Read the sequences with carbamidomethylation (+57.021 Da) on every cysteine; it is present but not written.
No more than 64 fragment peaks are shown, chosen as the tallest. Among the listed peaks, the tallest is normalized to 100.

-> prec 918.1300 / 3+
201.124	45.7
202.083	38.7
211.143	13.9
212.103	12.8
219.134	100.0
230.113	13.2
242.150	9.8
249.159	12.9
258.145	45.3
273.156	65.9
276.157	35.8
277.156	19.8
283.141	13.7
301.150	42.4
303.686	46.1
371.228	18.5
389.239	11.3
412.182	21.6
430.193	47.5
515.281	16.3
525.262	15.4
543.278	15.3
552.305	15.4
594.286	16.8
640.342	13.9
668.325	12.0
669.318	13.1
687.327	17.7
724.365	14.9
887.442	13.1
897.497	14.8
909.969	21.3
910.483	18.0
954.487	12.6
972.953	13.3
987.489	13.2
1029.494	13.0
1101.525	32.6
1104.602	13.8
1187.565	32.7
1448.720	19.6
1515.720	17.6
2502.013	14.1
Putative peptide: SGGVELGSPNAYDNNIRNLTQYLGSL (0.90)
Chemical formula: C118H186N34O42 | Precursor mass error: +7.9 ppm | Explained intensity: 63% | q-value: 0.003 | Source protein: Uncharacterized protein (WS90_26100, A0A104A7F0) | Neutral mass: 2751.368 Da | Residues the ladder does not order: S1-G3, G7-S8, P9-Q21, S25-L26
Peaks accounted for:
201.124 → y2-18
202.083 → b3
212.103 → internal PN
219.134 → y2
230.113 → internal TQ
249.159 → internal YL-28
258.145 → y3-18
273.156 → a4
276.157 → y3
277.156 → internal YL
283.141 → b4-18
301.150 → b4
371.228 → y4-18
389.239 → y4
412.182 → b5-18
430.193 → b5
515.281 → a6
525.262 → b6-18
543.278 → b6
552.305 → y5
669.318 → b8-18
687.327 → b8

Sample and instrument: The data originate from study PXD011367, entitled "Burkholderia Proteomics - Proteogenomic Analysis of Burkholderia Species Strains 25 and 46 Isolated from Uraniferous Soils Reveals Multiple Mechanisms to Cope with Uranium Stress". Species of origin: Burkholderia sp. H5.7(2011). Sample conditions: strain: SRS-46; genome: SAMN08567954; material: cells; treatment: uranyl nitrate; dose: 1000 µM uranium; time: 1 day; medium: 4 M medium with 0.04% yeast extract. The protease used was trypsin. Measurements were performed with Q Exactive as the instrument.